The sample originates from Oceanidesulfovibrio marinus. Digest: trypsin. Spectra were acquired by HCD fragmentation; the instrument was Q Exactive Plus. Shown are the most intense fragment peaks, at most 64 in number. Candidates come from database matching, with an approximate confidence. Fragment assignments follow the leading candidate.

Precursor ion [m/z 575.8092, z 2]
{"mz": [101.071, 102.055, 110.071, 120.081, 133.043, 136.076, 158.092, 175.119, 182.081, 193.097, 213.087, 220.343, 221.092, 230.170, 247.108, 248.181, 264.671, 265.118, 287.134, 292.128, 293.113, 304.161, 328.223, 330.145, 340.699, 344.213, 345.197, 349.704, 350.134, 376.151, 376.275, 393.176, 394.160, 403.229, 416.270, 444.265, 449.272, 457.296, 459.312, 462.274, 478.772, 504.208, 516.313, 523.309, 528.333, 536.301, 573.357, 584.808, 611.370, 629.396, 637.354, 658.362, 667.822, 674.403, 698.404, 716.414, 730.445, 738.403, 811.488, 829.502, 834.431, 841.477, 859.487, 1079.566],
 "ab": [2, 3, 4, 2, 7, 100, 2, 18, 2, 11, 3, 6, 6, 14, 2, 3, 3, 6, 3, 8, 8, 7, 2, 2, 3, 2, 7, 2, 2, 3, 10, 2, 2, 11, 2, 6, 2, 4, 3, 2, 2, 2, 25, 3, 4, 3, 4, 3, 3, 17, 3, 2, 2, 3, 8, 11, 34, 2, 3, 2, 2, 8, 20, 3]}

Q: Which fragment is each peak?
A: y(1) (175.12) | y(2) (304.16) | y(3) (403.23) | y(4) (516.31) | y(5) (629.40) | y(6) (730.45) | y(7) (859.49) | y(9) (1079.57) | b(3) (292.13) | y(1)-NH3 (158.09) | y(2)-NH3 (287.13) | y(7)-H2O (841.48) | b(5)-H2O (504.21) | a(2) (101.07) | internal-GY-CO (193.10) | internal-GY (221.09) | internal-YE-CO (265.12) | internal-YE (293.11) | internal-TIL (328.22) | internal-GYE (350.13) | internal-YET-H2O (376.15) | internal-YET (394.16) | imm(E) (102.06) | imm(Y) (136.08)

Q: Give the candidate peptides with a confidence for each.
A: AGYETILVER
Probability correct: 0.99

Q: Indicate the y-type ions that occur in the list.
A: y1, y2, y3, y4, y5, y6, y7 and y9.

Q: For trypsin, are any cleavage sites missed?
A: No missed sites.

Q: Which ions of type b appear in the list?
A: b3.

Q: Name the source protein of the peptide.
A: Hydrogenase iron-sulfur subunit (E8L03_09640, A0ABX6NEY9), residues 168 to 177 (shared; other genes: 1).